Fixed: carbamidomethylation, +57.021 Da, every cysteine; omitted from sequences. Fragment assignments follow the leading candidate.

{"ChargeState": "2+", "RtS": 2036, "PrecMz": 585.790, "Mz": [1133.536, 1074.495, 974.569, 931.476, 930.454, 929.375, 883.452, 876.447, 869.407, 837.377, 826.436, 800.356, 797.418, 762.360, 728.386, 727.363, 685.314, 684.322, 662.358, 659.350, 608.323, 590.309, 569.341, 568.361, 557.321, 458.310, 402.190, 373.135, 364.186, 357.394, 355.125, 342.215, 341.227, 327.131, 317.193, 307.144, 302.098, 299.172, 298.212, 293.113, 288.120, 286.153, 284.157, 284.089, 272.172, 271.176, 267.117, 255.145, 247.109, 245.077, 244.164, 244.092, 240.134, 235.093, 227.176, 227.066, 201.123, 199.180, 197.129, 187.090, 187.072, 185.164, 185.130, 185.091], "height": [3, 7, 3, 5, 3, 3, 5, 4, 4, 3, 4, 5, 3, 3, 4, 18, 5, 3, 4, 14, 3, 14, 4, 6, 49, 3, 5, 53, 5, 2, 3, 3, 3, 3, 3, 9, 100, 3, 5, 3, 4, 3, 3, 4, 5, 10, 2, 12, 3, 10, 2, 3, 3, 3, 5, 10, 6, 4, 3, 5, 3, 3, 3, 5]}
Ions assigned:
y6 727.363
y5 590.309
y8 883.452
y6²⁺ 364.186
y7 826.436
b3 288.120
y3 317.193
b2 187.072
b4-H2O 327.131
Suggested sequence: GETGVHCLAAR (confidence 85%); or none of these (confidence 15%)
Modifications: only the fixed ones; Explained intensity: 12%; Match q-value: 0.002; Protein: I/6 autoantigen-like protein (LMXM_22_1460, E9AVX8); Residues: 142-152; Observed mass: 1169.565 Da

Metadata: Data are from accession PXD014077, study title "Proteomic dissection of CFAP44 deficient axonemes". Material from Leishmania mexicana MHOM/GT/2001/U1103 was analysed. Sample details: strain: MHOM/GT/2001/U1103 Cas9 T7; material: flagellar skeletons (axonemes) of promastigotes; genotype: parental (Cas9 T7); extract: detergent- and salt-insoluble flagellar skeleton fraction. Digestion enzyme: trypsin. Peptides were fragmented with HCD and the spectra were recorded on Q Exactive.